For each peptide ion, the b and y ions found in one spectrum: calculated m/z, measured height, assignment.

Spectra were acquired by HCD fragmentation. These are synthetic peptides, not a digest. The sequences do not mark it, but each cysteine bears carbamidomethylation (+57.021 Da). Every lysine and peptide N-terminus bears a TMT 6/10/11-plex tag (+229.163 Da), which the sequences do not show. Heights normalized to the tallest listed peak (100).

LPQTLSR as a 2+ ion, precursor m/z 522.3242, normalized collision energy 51
BEGIN PEAKS
175.119; 72 [y1]
262.151; 13 [y2]
343.254; 100 [b1]
351.201; 2 [y6(2+)]
375.235; 8 [y3]
440.307; 6 [b2]
476.283; 9 [y4]
568.366; 25 [b3]
604.341; 5 [y5]
669.413; 7 [b4]
701.394; 23 [y6]
END PEAKS

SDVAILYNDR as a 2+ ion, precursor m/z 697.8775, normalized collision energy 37
BEGIN PEAKS
175.119; 100 [y1]
290.146; 7 [y2]
317.202; 12 [b1]
404.189; 7 [y3]
432.229; 79 [b2]
531.298; 34 [b3]
567.252; 11 [y4]
602.335; 97 [b4]
680.336; 13 [y5]
715.419; 78 [b5]
793.420; 9 [y6]
828.503; 35 [b6]
864.457; 15 [y7]
963.526; 36 [y8]
991.566; 4 [b7]
1078.553; 8 [y9]
1105.609; 2 [b8]
1220.636; 11 [b9]
END PEAKS

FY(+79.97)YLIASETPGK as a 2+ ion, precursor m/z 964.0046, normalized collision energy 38
BEGIN PEAKS
376.276; 29 [y1]
377.239; 29 [b1]
433.297; 5 [y2]
530.350; 100 [y3]
620.268; 23 [b2]
631.398; 26 [y4]
760.440; 8 [y5]
783.332; 31 [b3]
847.472; 22 [y6]
896.416; 52 [b4]
918.509; 32 [y7]
1009.500; 33 [b5]
1031.593; 13 [y8]
1080.537; 16 [b6]
1144.677; 7 [y9]
1167.569; 2 [b7]
1296.611; 5 [b8]
1307.741; 3 [y10]
END PEAKS

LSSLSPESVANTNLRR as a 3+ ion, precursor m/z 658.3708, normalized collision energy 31
BEGIN PEAKS
175.119; 62 [y1]
330.201; 5 [y5(2+)]
343.254; 32 [b1]
387.222; 7 [y6(2+)]
422.741; 8 [y7(2+)]
430.286; 8 [b2]
517.318; 13 [b3]
558.347; 3 [y4]
628.839; 26 [y11(2+)]
630.402; 38 [b4]
672.355; 14 [y12(2+)]
717.434; 100 [b5]
728.897; 8 [y13(2+)]
772.413; 13 [y14(2+)]
773.438; 11 [y6]
815.929; 71 [y15(2+)]
844.475; 17 [y7]
899.997; 75 [b15(2+)]
943.543; 36 [y8]
1030.575; 24 [y9]
1129.630; 5 [b9]
1159.618; 8 [y10]
1200.667; 5 [b10]
END PEAKS